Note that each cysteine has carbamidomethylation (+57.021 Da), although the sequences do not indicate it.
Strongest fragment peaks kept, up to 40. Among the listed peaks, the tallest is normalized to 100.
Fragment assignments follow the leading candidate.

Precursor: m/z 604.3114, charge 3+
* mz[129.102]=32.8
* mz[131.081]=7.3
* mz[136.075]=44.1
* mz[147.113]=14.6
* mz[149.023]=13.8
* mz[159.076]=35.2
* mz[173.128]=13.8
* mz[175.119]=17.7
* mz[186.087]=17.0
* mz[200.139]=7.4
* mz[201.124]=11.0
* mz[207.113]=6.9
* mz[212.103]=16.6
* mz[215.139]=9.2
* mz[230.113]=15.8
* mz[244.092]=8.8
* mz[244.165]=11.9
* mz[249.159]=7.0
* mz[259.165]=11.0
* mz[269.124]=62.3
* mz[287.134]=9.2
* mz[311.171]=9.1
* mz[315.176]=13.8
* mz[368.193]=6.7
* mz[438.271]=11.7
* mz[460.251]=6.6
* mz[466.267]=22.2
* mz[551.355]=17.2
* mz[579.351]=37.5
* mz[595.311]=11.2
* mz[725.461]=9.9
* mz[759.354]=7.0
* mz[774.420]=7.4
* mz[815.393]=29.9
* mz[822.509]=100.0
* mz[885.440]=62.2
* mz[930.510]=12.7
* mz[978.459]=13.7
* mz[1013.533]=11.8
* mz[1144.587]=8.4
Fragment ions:
| m/z | ion |
|---|---|
| 175.119 | y1 |
| 885.440 | y7 |
| 1013.533 | y8 |
| 1144.587 | y9 |
| 244.092 | b2 |
| 287.134 | y2-NH3 |
Potential peptides:
1. QDLPNVMKPNEIQER - probable, 90%
PTMs: none
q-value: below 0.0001
Protein match: ADP-ribosylation factor 6 (A0A5K4FBK7)
Species: Schistosoma mansoni
Precursor neutral mass: 1809.912 Da
Another precursor seems to contribute: TGAYGYSDFVK (2+, m/z 604.29): y1 147.113, b2 159.076, b3 230.113, y5 595.311, y7 815.393, y8 978.459

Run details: The sample analysed here came from Schistosoma mansoni. The sample: material: male head; time: adult, 45 days after mouse infection; sex: male. Protease for the digest: trypsin.